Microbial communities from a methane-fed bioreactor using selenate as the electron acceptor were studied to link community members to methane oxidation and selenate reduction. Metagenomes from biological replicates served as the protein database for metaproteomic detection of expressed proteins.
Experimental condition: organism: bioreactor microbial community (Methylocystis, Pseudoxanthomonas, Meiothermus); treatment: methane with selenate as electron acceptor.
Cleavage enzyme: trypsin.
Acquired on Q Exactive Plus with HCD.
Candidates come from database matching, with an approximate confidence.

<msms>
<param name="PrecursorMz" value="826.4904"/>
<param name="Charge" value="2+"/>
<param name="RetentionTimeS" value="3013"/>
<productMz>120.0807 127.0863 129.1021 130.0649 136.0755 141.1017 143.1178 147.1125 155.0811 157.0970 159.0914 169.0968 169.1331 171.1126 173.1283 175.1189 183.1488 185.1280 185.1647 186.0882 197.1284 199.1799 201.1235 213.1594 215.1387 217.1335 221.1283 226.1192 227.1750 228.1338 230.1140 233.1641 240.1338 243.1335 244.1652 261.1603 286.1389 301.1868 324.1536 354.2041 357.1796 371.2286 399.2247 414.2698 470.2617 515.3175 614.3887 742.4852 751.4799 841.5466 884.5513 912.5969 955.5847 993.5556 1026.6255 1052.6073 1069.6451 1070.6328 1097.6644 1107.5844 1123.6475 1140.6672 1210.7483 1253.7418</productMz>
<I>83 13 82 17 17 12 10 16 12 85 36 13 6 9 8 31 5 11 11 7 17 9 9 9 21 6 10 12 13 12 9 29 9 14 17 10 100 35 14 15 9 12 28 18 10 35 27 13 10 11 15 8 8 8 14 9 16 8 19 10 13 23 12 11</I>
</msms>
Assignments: 147.1125 = y1 +K; 244.1652 = y2 +P; 301.1868 = y3 +G; 414.2698 = y4 +L; 515.3175 = y5 +T; 614.3887 = y6 +V; 742.4852 = y7 +K; 841.5466 = y8 +V; 912.5969 = y9 +A; 1026.6255 = y10 +N; 1140.6672 = y11 +N; 1253.7418 = y12 +L; 157.0970 = b2 +GV; 286.1389 = b3 +E; 399.2247 = b4 +I; 1123.6475 = y11-NH3; 129.1021 = a2; 371.2286 = a4; 127.0863 = internal GP-CO; 143.1178 = internal AV-CO; 155.0811 = internal GP; 171.1126 = internal AV; 173.1283 = internal VT-CO; 186.0882 = internal NA; 197.1284 = internal TL-H2O; 199.1799 = internal IL-CO; 201.1235 = internal VT; 215.1387 = internal TL; 227.1750 = internal IL; 228.1338 = internal LN; 243.1335 = internal EI; 470.2617 = internal EILN
Plausible peptides: {"GVEILNNAVKVTLGPK": "99%"}
Formula: C74H130N20O22
Monoisotopic mass: 1650.9669 Da
Bond coverage: 14 of 15
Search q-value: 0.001